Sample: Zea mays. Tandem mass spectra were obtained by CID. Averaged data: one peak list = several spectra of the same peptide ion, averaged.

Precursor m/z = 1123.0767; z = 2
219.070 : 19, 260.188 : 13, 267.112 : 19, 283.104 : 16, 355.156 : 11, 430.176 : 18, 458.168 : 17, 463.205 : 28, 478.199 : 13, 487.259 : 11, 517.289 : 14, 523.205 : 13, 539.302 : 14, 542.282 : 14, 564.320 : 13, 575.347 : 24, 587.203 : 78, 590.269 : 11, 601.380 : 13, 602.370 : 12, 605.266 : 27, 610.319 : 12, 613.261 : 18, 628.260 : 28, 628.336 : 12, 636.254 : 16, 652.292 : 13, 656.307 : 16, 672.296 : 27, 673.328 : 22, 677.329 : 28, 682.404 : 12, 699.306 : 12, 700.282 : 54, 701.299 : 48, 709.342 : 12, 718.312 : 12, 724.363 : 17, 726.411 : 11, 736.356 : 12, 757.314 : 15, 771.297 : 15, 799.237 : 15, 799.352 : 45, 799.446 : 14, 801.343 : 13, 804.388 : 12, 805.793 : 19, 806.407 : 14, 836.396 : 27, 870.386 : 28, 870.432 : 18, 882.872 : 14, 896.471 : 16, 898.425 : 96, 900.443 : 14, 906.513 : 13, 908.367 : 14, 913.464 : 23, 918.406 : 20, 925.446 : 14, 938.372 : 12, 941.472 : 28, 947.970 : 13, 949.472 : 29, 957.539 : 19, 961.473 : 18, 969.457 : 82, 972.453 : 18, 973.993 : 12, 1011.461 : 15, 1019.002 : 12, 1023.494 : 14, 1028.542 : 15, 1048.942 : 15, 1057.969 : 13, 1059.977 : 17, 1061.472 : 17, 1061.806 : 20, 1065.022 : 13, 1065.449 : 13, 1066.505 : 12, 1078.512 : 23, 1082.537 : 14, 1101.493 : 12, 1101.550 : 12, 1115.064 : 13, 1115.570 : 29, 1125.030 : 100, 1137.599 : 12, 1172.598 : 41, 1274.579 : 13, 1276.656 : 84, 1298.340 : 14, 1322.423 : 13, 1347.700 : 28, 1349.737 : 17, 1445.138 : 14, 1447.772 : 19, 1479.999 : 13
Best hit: M(ox)FYEIVVAPGYTAEGLEVLK [fairly confident]
Mods: oxidation on M1
Explained intensity: 30%
Bonds covered: 9 of 19
Peak assignments:
| m/z | ion |
|---|---|
| 260.19 | y2 |
| 267.11 | a2 |
| 430.18 | a3 |
| 458.17 | b3 |
| 523.21 | b4-64 |
| 587.20 | b4 |
| 601.38 | y5 |
| 672.30 | a5 |
| 700.28 | b5 |
| 799.35 | b6 |
| 870.43 | a7 |
| 898.43 | b7 |
| 941.47 | a8 |
| 969.46 | b8 |
| 1066.51 | b9 |
| 1276.66 | y12 |
| 1347.70 | y13 |